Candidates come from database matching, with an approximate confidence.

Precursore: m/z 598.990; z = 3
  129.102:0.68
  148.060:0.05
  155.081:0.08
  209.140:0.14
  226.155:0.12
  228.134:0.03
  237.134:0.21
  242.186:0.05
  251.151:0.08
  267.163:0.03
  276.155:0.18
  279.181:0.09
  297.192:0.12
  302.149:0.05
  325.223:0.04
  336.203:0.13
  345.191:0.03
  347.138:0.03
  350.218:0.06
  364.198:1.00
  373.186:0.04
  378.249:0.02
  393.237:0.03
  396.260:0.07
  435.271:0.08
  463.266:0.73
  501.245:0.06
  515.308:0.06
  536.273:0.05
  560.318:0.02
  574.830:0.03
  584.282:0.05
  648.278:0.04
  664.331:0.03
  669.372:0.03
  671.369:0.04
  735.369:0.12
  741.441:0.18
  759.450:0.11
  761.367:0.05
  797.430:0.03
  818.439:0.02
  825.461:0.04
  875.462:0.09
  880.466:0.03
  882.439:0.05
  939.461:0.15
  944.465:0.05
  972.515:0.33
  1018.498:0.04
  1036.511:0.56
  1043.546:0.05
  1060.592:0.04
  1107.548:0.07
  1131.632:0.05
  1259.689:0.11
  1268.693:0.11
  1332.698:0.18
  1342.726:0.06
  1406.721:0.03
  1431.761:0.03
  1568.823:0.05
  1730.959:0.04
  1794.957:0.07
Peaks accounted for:
148.060,y1+
155.081,int. PG
209.140,int. HV-CO
226.155,int. PK
237.134,int. HV
242.186,int. LK
251.151,int. LH
276.155,y2+
297.192,int. PKA
302.149,int. PGF
325.223,int. VPK
336.203,a3+
347.138,int. AQM(ox)
350.218,int. LHV
364.198,b3+
373.186,int. APGF
396.260,int. VPKA
435.271,a4+
463.266,b4+
501.245,int. PGFAQ
536.273,y4+
560.318,b5+
648.278,int. PGFAQM(ox)
664.331,y5+
671.369,y6-CH4SO+
735.369,y6+
741.441,b7-H2O+
759.450,b7+
818.439,y7-CH4SO+
875.462,y8-CH4SO+
882.439,y7+
939.461,y8+
972.515,y9-CH4SO+
1018.498,y9-H2O+
1036.511,y9+
1043.546,y10-CH4SO+
1060.592,b10+
1107.548,y10+
1131.632,b11+
1259.689,b12+
1268.693,y12-CH4SO+
1332.698,y12+
1342.726,b13-CH4SO+
1406.721,b13+
1431.761,y13+
1568.823,y14+
1794.957,parent+
Ranked matches:
- (ac)-ALHVPKAPGFAQM(ox)LKE (99%)
Calculated mass: 1793.9498 Da
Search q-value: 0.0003
Protein: T-complex protein 1 subunit theta (CCT8, P50990)
Taxon: Homo sapiens
Residues whose order the peaks leave open: A1-L2

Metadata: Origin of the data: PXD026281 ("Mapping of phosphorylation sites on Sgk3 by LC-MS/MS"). Sample source (organism): Homo sapiens. Conditions of this sample: strain: HEK 293T cells (expression host); material: purified recombinant Sgk3 protein; extract: GluC digest. Proteins were cut into peptides with Glu-C. The peptides were measured on Q Exactive. Where isotope peaks gave a fragment's charge, it was converted to its singly charged m/z.